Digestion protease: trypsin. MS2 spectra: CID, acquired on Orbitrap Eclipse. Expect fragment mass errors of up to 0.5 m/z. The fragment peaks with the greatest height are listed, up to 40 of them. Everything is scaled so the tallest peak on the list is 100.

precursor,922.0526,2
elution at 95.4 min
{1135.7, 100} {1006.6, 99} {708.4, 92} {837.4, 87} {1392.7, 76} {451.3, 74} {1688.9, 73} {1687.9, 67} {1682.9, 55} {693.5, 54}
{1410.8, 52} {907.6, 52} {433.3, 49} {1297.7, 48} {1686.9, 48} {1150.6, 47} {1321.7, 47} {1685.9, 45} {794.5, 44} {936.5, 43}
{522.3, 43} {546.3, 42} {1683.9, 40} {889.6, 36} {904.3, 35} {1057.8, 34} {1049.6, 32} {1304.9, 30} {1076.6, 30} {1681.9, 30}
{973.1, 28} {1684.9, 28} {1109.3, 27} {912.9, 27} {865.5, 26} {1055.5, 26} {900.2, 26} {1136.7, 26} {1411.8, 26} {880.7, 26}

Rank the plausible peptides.
[TMTpro]-QLFTLVEWAK[TMTpro] 0.99

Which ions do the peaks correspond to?
451.3,y1
522.3,y2
708.4,y3
837.4,y4
936.5,y5
1049.6,y6
1150.6,y7
1297.7,y8
1410.8,y9
433.3,b1
546.3,b2
693.5,b3
794.5,b4
907.6,b5
1006.6,b6
1135.7,b7
1321.7,b8
1392.7,b9
912.9,prec-H2O(2+)
1136.7,b7 iso1
1411.8,y9 iso1

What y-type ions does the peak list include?
y1, y2, y3, y4, y5, y6, y7, y8 and y9.

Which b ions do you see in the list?
b1, b2, b3, b4, b5, b6, b7, b8 and b9.